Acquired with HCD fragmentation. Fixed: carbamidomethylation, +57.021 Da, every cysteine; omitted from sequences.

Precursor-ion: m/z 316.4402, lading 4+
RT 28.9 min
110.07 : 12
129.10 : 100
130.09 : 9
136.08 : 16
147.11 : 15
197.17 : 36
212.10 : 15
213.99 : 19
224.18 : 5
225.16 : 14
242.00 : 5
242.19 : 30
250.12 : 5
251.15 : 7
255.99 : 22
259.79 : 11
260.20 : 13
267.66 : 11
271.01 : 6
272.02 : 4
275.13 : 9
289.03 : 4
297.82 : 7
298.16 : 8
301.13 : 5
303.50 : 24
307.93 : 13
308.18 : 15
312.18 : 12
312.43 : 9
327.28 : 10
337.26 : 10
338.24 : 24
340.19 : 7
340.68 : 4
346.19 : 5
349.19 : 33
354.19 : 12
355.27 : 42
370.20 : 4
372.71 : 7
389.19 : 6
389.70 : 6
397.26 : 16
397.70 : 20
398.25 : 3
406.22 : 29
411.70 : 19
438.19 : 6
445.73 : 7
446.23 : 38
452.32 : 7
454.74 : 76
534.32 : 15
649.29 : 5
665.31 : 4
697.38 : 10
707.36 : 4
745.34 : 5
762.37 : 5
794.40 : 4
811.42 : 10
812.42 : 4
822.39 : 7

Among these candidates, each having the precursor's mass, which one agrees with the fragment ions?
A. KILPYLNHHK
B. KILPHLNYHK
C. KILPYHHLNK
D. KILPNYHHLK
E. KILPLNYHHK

The answer is D. Matched b and y ions per candidate: 8 for A, 8 for B, 8 for C, 14 for D and 8 for E.

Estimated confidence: 99%
Assigned peaks: y1-H2O 129.10 | y7++ 454.74 | b3 355.27 | y7-NH3++ 446.23 | y5++ 349.19 | b2 242.19 | y6++ 406.22 | b3-NH3 338.24 | y7+++ 303.50 | y6-NH3++ 397.70 | imm(Y) 136.08 | y3 397.26 | PN internal 212.10 | y1 147.11 | y4 534.32 | b2-NH3 225.16 | y2 260.20 | p-NH3++++ 312.18 | imm(H) 110.07 | y4++ 267.66 | a3 327.28 | b3-H2O 337.26 | y6 811.42 | y5 697.38 | y1-NH3 130.09 | p-NH3++++ 13C 312.43 | HH internal 275.13 | HL internal 251.15 | b4 452.32 | YHH internal 438.19 | b2-H2O 224.18 | YH internal 301.13 | PNYHH internal 649.29 | PNYHHL internal 762.37 | y6-NH3 794.40 | y5-NH3++ 340.68